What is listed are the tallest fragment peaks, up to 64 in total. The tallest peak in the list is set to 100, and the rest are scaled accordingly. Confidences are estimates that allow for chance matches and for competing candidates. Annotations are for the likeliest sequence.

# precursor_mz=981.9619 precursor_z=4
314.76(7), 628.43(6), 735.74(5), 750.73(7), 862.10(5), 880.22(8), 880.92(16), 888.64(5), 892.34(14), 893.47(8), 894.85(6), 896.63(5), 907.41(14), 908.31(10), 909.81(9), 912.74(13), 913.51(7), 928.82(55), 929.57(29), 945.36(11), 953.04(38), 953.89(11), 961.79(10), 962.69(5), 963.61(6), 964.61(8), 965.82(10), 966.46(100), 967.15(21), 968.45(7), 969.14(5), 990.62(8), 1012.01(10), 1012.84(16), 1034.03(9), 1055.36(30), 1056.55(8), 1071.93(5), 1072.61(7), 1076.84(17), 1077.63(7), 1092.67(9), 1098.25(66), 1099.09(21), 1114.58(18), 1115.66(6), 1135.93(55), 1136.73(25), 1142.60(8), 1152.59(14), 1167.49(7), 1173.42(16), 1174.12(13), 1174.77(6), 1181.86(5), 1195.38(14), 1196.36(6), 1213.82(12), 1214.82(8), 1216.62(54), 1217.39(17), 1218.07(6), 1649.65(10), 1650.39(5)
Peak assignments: 628.43 y5 | 314.76 y5^2 | 1071.93 y20^2 | 1213.82 y23^2 | 909.81 y26^3 | 928.82 y27^3 | 1012.01 y29^3 | 1098.25 y31^3 | 1135.93 y32^3 | 1173.42 y33^3 | 1216.62 y34^3 | 892.34 b7 | 1142.60 b9 | 1649.65 b31^2 | 1114.58 a9 | 893.47 b7 M+1
Proposed peptides:
1. FMELLEEIHGSGRPGEGQGPM(+15.99)GEYGPPPSEDLPSRR [90%]
Molecular formula: C168H258N48O57S2
Cleavages seen: 10 of 35
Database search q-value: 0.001
Precursor neutral mass: 3923.818 Da

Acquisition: Sample conditions: run type: fraction series; organism: Methanosaeta and Candidatus Velamenicoccus archaeovorus (enrichment culture); material: cells; medium: methanogenic medium with limonene as carbon source; fraction: gel slice 10. The sample was digested using trypsin. The mass spectrometer used was LTQ Orbitrap Velos, with CID as the fragmentation method. The fragment scans are low resolution (about ±0.5 m/z).